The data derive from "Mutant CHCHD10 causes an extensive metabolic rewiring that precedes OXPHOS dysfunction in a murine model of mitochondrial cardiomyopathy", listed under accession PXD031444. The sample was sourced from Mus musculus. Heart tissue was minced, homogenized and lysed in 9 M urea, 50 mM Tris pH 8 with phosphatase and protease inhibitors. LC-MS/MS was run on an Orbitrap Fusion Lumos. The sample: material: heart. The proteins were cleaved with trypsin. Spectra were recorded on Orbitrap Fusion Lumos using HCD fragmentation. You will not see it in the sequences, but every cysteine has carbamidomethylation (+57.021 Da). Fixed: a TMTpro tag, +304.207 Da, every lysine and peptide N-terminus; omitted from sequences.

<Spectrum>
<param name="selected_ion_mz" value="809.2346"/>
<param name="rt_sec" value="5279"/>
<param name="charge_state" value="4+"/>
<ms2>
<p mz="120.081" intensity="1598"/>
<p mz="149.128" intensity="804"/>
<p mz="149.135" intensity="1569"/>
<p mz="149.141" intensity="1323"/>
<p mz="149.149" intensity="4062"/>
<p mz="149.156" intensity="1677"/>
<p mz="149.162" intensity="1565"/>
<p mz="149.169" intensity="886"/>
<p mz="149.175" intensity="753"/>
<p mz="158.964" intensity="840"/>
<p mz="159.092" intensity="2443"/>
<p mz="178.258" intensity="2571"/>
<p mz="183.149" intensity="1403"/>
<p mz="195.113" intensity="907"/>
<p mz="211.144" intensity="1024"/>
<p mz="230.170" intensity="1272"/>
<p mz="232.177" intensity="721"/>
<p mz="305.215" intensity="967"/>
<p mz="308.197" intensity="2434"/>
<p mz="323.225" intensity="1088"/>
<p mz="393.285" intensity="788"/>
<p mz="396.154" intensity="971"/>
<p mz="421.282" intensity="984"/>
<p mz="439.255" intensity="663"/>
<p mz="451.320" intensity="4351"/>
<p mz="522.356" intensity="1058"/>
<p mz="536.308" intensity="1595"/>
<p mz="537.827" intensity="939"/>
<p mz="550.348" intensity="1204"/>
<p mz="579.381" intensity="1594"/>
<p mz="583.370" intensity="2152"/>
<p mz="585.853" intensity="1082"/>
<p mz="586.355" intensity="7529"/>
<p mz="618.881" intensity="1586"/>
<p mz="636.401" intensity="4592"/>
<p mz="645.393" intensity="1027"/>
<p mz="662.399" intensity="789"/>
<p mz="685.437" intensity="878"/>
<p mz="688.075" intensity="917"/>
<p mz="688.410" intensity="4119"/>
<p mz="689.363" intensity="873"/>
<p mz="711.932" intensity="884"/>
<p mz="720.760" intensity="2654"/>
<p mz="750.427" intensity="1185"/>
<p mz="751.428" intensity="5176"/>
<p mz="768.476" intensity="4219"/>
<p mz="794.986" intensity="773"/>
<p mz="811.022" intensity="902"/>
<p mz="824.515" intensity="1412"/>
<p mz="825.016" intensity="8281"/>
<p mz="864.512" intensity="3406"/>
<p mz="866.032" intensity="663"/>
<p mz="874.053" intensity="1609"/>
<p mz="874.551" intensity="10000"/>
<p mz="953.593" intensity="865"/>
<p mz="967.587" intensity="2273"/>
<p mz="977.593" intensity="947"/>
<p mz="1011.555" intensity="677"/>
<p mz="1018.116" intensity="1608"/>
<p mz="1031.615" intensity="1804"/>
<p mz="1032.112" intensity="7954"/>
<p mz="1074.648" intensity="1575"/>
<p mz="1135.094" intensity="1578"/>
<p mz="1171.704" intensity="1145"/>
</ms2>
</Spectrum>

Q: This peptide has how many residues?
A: 21 residues long.

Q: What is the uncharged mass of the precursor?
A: Computed: 3232.909 Da. Method: (m/z − 1.00728) × 4.

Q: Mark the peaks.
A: [(451.320, "y1 +K"), (522.356, "y2 +A"), (579.381, "y3 +G"), (636.401, "y4 +G"), (751.428, "y5 +D"), (864.512, "y6 +I"), (977.593, "y7 +I"), (1074.648, "y8 +P"), (537.827, "y8^2+"), (1171.704, "y9 +P"), (586.355, "y9^2+"), (618.881, "b5^2+"), (662.399, "b6^2+ +S"), (711.932, "b7^2+ +V"), (768.476, "b8^2+ +L"), (825.016, "b9^2+ +L"), (550.348, "b9^3+"), (874.551, "b10^2+ +V"), (583.370, "b10^3+"), (967.587, "b11^2+ +W"), (645.393, "b11^3+"), (1032.112, "b12^2+ +E"), (688.410, "b12^3+"), (720.760, "b13^3+ +P"), (866.032, "b10-NH3^2+"), (183.149, "PI-CO internal"), (195.113, "PP internal"), (211.144, "PI internal"), (308.197, "PPI internal"), (421.282, "PPII internal"), (439.255, "PIID internal"), (536.308, "PPIID internal"), (159.092, "imm. W"), (305.215, "tag ion")]

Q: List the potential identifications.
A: EVRKDSVLLVWEPPIIDGGAK, almost certain

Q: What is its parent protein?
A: Titin (Ttn, A2ASS6), residues 25915 to 25935.